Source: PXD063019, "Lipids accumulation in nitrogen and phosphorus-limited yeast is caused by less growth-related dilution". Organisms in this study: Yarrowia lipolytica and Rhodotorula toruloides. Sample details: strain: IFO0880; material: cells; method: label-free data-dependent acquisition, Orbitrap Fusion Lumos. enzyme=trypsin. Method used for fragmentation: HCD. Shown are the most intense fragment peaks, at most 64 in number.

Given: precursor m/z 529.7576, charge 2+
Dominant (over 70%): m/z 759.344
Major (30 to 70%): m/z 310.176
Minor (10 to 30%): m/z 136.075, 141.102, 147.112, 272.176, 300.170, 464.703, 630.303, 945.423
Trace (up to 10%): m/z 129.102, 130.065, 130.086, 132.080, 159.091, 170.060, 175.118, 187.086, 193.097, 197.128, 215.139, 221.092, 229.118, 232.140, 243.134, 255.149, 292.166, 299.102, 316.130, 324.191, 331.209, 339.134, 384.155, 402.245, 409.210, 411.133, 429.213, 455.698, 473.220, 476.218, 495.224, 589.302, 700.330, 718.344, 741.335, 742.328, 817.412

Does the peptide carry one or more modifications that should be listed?
Yes, it has N-ethylmaleimide on C4.

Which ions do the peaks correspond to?
- y1, 175.118
- y2, 232.140
- y3, 331.209
- y4, 402.245
- y5, 630.303
- y6, 759.344
- y7, 945.423
- y7++, 473.220
- b2, 300.170
- b3, 429.213
- y6-H2O, 741.335
- y7-NH3++, 464.703
- a2, 272.176
- int(WE), 316.130
- imm(W), 159.091

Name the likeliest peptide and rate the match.
LWEC(nem)AVGR (99%)

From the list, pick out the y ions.
y1, y2, y3, y4, y5, y6 and y7.

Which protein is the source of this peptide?
Ribosome biogenesis protein ERB1 (ERB1, A0A511KB76, Rhodotorula toruloides), residues 546 to 553; the same sequence is also encoded elsewhere (other genes: 1).